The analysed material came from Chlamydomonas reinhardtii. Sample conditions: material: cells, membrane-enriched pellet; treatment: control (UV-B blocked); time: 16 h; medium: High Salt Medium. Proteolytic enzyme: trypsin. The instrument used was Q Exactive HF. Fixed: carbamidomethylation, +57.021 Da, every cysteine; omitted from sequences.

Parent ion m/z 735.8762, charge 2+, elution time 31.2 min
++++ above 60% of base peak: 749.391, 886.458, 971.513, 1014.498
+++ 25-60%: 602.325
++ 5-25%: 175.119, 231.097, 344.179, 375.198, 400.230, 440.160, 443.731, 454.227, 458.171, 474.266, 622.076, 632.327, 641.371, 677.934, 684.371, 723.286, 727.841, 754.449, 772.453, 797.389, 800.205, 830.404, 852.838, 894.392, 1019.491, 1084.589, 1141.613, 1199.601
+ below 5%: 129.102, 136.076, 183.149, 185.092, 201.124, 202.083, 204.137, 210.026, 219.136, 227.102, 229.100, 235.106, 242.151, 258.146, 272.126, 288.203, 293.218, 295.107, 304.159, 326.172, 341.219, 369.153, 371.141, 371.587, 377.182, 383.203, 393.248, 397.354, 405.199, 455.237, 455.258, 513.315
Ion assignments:
y1	175.119
y3	400.230
y4	513.315
y6	641.371
y7	754.449
y9	971.513
y10	1084.589
y11	1141.613
b3	202.083
y3-NH3	383.203
b6-H2O	369.153
internal-IGA	242.151
Best match: SGGAGGLGCIGALPQR [near certain]
Mods: only the fixed ones | Chemical formula: C60H103N21O20S | Precursor error: -2.1 ppm | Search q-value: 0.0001 | From protein: Uncharacterized protein (CHLRE_06g278175v5, A0A2K3DP18) | Species: Chlamydomonas reinhardtii | Order not shown by the fragments: S1-G3, A4-G5, G8-C9, G11-A12, P14-Q15